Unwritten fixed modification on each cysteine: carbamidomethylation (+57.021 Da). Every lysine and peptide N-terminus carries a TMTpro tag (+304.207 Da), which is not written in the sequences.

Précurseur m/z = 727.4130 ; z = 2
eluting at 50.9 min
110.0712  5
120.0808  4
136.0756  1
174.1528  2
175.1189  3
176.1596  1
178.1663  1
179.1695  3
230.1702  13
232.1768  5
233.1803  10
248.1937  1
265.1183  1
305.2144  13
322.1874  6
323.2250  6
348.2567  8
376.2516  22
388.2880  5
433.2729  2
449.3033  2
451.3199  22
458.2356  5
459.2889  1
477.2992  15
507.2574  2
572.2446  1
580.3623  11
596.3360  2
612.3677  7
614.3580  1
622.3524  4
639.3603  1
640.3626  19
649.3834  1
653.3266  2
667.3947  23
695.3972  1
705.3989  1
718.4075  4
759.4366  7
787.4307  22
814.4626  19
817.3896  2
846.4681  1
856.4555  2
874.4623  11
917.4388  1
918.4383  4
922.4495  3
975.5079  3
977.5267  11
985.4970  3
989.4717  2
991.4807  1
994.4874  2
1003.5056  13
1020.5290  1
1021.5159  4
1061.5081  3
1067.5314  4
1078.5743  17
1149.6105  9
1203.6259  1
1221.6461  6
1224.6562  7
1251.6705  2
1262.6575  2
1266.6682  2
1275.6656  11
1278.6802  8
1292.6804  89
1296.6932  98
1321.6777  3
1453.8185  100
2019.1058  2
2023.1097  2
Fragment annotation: 451.3199 (y(1)) | 580.3623 (y(2)) | 667.3947 (y(3)) | 814.4626 (y(4)) | 977.5267 (y(5)) | 1078.5743 (y(6)) | 376.2516 (b(1)) | 477.2992 (b(2)) | 640.3626 (b(3)) | 787.4307 (b(4)) | 874.4623 (b(5)) | 1003.5056 (b(6)) | 649.3834 (y(3)-H2O) | 459.2889 (b(2)-H2O) | 622.3524 (b(3)-H2O) | 856.4555 (b(5)-H2O) | 985.4970 (b(6)-H2O) | 348.2567 (a(1)) | 449.3033 (a(2)) | 612.3677 (a(3)) | 759.4366 (a(4)) | 846.4681 (a(5)) | 975.5079 (a(6)) | 718.4075 (parent-H2O++) | 1453.8185 (parent) | 120.0808 (Imm-F) | 136.0756 (Imm-Y) | 305.2144 (cleaved tag)
Suggested sequence: ATYFSEK
Posterior probability: 0.99
Modified residues: only the fixed ones
Formula: C55[13C]14H106N10[15N]4O19
Error: +0.3 ppm
Intensity explained: 51%
Source protein: COMM domain containing 7 (Commd7, A0ABK0LV51)
Location: 173-179
Organism: Rattus norvegicus
Residues the ladder does not order: none

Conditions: Sample species: Rattus norvegicus. Conditions of this sample: material: hippocampus; time: aged (70 weeks old at start); tmt mix: ethanol gavage and water gavage rats; fraction: 7. Digestion protease: trypsin. Analysis was carried out on Q Exactive HF.